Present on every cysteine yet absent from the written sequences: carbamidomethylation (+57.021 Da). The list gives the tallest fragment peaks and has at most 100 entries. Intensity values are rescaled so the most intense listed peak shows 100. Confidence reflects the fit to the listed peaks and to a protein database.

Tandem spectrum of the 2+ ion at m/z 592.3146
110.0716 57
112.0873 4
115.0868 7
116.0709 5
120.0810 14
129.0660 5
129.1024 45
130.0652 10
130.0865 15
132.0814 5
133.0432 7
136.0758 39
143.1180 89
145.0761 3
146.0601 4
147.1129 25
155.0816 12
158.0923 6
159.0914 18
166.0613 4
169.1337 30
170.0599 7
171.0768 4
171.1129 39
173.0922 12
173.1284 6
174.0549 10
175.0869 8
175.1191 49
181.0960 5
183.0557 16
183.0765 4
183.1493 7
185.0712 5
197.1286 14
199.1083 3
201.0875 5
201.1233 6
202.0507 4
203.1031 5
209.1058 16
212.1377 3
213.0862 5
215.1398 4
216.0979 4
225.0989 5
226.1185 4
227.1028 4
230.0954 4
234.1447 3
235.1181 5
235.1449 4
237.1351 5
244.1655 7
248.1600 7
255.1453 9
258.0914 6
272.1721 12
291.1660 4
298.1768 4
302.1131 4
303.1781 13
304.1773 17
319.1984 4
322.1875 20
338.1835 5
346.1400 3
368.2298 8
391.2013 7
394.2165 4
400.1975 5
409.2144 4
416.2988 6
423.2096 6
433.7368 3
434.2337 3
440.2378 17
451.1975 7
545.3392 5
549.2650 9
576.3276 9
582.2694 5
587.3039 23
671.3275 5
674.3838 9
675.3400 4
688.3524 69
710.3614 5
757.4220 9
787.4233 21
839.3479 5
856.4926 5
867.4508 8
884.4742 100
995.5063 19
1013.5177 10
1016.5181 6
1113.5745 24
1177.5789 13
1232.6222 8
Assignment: GIEPVTFHQR
Match probability: 0.99
Mods: none
Error: +0.1 ppm
Share of listed intensity explained: 51%
From protein: cGMP-dependent protein kinase (LOC118267167, A0A9R0F1G5)
Residues the ladder does not order: G1-I2
Ions assigned: 175.12 y1, 303.18 y2, 440.24 y3, 587.30 y4, 688.35 y5, 787.42 y6, 394.22 y6(2+), 884.47 y7, 1013.52 y8, 171.11 b2, 158.09 y1-17, 423.21 y3-17, 671.33 y5-17, 867.45 y7-17, 433.74 y7-18(2+), 995.51 y8-18, 143.12 a2, 169.13 int. PV-28, 173.13 int. VT-28, 197.13 int. PV, 199.11 int. EP-28, 201.12 int. VT, 227.10 int. EP, 298.18 int. PVT, 710.36 int. PVTFHQ, 110.07 immonium H, 112.09 immonium R-17, 120.08 immonium F

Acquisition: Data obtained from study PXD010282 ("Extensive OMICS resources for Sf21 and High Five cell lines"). The study's record names Spodoptera frugiperda and Trichoplusia ni. Digestion enzyme: trypsin. The peak lists were processed by MaxQuant, which moves fragments of known charge to their 1+ m/z.